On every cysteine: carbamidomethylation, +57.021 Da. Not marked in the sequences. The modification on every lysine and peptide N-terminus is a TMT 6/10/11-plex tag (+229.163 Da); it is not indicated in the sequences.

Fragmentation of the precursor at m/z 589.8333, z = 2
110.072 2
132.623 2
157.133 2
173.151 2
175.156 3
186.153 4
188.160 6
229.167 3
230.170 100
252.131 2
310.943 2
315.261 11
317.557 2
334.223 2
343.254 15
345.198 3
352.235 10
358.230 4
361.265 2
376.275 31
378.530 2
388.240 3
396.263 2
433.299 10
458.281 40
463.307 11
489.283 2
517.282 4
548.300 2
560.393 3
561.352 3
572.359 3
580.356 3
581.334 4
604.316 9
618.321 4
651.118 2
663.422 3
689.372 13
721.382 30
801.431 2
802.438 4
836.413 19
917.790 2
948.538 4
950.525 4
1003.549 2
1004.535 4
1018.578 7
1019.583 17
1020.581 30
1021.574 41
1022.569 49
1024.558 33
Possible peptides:
- LDCGAGK, probability 98%
Modified residues: only the fixed ones
Chemical formula: C44[13C]8H89N11[15N]2O15S
Precursor error: -0.9 ppm
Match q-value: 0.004
Protein's organism: Homo sapiens
Order taken from the database: G4-A5
Matched peaks: 230.17 is cleaved tag, 458.28 is b2, 376.28 is y1, 721.38 is y5, 836.41 is y6, 343.25 is b1, 315.26 is a1, 433.30 is y2, 561.35 is y4

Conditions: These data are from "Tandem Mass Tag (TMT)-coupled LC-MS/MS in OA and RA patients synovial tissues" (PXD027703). The sample was obtained from Homo sapiens. Sample conditions: run type: fraction series; material: synovial tissue; mixed groups: rheumatoid arthritis pools and osteoarthritis pools; extract: high pH reversed-phase peptide fraction. The peptides come from proteins digested with trypsin. For these measurements the instrument was Q Exactive and fragmentation was done by HCD.